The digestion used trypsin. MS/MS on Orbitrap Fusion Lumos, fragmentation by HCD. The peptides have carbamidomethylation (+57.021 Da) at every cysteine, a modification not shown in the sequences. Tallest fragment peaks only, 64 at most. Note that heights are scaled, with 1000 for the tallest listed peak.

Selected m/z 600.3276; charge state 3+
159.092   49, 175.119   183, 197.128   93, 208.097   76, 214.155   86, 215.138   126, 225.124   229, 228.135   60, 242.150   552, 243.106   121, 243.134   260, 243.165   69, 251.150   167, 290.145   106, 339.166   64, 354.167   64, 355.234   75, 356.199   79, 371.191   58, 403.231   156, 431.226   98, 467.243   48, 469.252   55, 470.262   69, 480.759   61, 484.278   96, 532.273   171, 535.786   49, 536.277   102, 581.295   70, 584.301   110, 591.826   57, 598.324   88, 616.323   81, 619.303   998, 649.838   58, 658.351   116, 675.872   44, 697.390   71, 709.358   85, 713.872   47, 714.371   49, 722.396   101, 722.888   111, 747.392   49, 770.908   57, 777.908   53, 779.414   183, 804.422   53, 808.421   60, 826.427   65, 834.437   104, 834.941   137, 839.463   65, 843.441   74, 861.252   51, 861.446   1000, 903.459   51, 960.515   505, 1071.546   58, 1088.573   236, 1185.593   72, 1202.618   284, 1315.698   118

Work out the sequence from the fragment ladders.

Precursor: m/z 600.3276; charge: 3+; neutral mass: 1797.961 Da.

The y series goes from the C-terminus, and its starting value is water plus a proton (19.018):
y1 175.119: +156.101 = R
y2 290.145: +115.026 = D
y3 403.231: +113.086 = L/I
y4 532.273: +129.042 = E
y5 619.303: +87.030 = S
y(n) 861.446: +242.143 = a gap that fits E + L/I, or K + N (order open)
y(n) 960.515: +99.069 = V
y(n) 1088.573: +128.058 = Q
y(n) 1202.618: +114.045 = N
y(n) 1315.698: +113.080 = L/I
Subtract the last y ion from the whole peptide (MH+): 483.27 = residues left unassigned

From a start of one proton (1.007), the b ions read from the N-terminal end:
b2 242.150: +241.143 = a gap that fits L/I + Q (order open)
b3 355.234: +113.084 = L/I
b4 484.278: +129.044 = E
b(n) 839.463: +355.185 = residues left unassigned

The steps fix <gap 241.143>LELNQV<gap 242.143>SELDR, where a mass stands for residues that they leave open. Leu and Ile weigh the same, so both are written L.

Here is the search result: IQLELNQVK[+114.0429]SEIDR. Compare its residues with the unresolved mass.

IQ weighs 241.143, for the gap of 241.143.
K[+114.0429] weighs 242.138, for the gap of 242.143.
The whole peptide comes to 1797.958 Da, against 1797.961 measured.

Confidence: very strong, 99%
Fragment ions:
y1	175.119
a2	214.155
internal LE-CO	215.138
b2-NH3	225.124
internal LN	228.135
b2	242.150
internal LE	243.134
y2	290.145
b3	355.234
internal QLE	371.191
y3	403.231
y6(2+)	431.226
b4-NH3	467.243
internal LELN	470.262
y7(2+)	480.759
b4	484.278
y4	532.273
y8-H2O(2+)	535.786
y8-NH3(2+)	536.277
y5	619.303
y10-NH3(2+)	649.838
y10(2+)	658.351
y11-H2O(2+)	713.872
y11-NH3(2+)	714.371
y12-NH3(2+)	770.908
y12(2+)	779.414
b13-NH3(2+)	804.422
y13-H2O(2+)	834.437
y13-NH3(2+)	834.941
b7	839.463
y13(2+)	843.441
y6	861.446
y7	960.515
y8-NH3	1071.546
y8	1088.573
y9-NH3	1185.593
y9	1202.618
y10	1315.698